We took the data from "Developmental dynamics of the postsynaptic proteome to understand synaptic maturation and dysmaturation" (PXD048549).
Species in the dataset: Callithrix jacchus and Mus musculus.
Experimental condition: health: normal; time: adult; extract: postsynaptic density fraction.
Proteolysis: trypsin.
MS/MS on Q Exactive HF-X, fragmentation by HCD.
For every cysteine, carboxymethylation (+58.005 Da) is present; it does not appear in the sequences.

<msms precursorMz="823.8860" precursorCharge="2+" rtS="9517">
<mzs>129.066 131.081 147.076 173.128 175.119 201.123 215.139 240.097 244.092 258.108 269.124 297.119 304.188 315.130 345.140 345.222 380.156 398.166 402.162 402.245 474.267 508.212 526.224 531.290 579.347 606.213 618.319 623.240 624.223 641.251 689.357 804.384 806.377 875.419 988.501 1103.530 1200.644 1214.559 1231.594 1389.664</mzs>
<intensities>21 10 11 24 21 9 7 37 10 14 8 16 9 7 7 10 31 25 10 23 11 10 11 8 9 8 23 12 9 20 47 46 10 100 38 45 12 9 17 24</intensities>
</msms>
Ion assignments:
175.119: y1
345.222: y3
402.245: y4
531.290: y5
618.319: y6
689.357: y7
804.384: y8
875.419: y9
988.501: y10
1103.530: y11
1231.594: y12
1389.664: y14
258.108: b2
315.130: b3
1214.559: y12-NH3
240.097: b2-H2O
297.119: b3-H2O
398.166: b4-H2O
526.224: b5-H2O
641.251: b6-H2O
244.092: internal QD
345.140: internal TQD
402.162: internal GTQD
ID: EQGTQDIADASEGGLR (very strong, 99%)
PTMs: none | Monoisotopic mass: 1645.7544 Da | Precursor mass error: +1.9 ppm | Intensity explained: 73% | Backbone bonds with an ion: 13 of 15 | Source protein: Neurocan core protein (NCAN, U3CBU7) | Residues: 23-38 | Specificity: one end was not made by the enzyme | Residues the ladder does not order: E1-Q2, G14-L15